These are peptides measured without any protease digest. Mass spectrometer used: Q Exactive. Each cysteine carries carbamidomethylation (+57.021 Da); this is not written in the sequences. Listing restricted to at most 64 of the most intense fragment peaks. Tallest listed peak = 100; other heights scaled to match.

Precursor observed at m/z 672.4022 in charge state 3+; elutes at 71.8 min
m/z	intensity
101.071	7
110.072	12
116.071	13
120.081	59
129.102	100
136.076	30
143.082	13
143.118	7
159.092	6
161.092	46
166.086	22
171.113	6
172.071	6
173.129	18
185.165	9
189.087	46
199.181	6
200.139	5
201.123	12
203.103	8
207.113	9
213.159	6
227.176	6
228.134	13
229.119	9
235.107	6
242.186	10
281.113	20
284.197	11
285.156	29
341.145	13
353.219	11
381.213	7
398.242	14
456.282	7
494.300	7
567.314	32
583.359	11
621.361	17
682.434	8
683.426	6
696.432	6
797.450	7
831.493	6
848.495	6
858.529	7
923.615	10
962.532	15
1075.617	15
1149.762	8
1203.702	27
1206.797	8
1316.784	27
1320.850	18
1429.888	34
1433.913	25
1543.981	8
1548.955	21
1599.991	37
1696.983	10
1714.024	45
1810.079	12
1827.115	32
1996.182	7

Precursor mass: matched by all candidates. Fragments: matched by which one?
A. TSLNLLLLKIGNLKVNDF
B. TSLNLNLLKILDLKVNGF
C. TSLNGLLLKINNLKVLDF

C

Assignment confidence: 99%
Peak labels: imm(F) at 120.081, int GL-CO at 143.118, a2 at 161.092, y1 at 166.086, int GL at 171.113, int NG at 172.071, int SL-CO at 173.129, int VL-CO at 185.165, b2 at 189.087, int LL-CO at 199.181, int LN-CO at 200.139, int SL at 201.123, int VL at 213.159, int LL at 227.176, int LN at 228.134, int LD at 229.119, int LK at 242.186, y2 at 281.113, int GLL at 284.197, int LNG at 285.156, int LNGL at 398.242, int KVLD at 456.282, y5 at 621.361, y7 at 848.495, y8 at 962.532, y9 at 1075.617, y10 at 1203.702, y11 at 1316.784, y12 at 1429.888, y14 at 1599.991, y15 at 1714.024, y16-NH3 at 1810.079, y16 at 1827.115